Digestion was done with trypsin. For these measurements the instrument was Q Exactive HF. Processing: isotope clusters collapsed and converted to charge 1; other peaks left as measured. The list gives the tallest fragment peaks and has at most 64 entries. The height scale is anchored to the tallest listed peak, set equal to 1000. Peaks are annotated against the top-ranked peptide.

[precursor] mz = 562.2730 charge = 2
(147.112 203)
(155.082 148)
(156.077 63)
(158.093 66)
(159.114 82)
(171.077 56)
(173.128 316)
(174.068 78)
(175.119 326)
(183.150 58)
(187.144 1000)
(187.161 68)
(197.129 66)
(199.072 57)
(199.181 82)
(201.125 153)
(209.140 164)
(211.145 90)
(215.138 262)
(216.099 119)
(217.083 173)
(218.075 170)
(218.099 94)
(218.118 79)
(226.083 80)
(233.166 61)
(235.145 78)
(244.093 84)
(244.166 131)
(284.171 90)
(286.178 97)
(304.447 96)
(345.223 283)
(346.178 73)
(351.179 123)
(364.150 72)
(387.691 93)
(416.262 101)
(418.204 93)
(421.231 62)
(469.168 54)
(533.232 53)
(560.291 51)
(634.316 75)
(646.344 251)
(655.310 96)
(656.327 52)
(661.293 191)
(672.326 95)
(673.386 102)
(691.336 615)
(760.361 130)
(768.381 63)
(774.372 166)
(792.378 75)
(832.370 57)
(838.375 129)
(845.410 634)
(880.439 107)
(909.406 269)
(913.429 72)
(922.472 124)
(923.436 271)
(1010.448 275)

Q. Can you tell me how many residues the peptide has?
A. Its length is 9 residues.

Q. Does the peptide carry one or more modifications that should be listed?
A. No.

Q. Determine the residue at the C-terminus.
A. R, arginine.

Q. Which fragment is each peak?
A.
mz,ion
175.119,y1+ +R
418.204,y3+ +EN
533.232,y4+ +D
661.293,y5+ +Q
760.361,y6+ +V
923.436,y7+ +Y
1010.448,y8+ +S
201.125,b2+ +IS
158.093,y1-NH3+
346.178,b3-H2O+
173.128,a2+

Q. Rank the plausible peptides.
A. ISYVQDENR
Match confidence: 99%

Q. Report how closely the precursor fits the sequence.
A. With a calculated m/z of 562.2726, the error comes to +0.8 ppm.